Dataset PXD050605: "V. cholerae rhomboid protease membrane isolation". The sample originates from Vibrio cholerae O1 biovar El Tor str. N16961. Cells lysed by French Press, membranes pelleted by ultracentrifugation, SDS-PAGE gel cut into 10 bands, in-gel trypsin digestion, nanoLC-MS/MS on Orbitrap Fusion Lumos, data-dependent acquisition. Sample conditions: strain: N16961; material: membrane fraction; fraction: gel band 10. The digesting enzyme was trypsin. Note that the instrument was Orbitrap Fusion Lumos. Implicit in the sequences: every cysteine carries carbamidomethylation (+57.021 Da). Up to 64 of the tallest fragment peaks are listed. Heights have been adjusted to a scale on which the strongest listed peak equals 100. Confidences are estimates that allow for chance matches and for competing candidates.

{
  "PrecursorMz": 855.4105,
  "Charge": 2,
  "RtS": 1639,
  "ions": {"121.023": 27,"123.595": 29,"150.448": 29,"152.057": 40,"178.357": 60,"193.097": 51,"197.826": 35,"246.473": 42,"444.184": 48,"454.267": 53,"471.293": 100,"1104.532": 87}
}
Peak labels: [(471.293, "y4+"), (1104.532, "y11+"), (454.267, "y4-NH3+"), (193.097, "a2+")]
Interpretation: GYNTAVGDEGGFAPNLK
Reliability: weak, 60%
Neutral mass: 1708.806 Da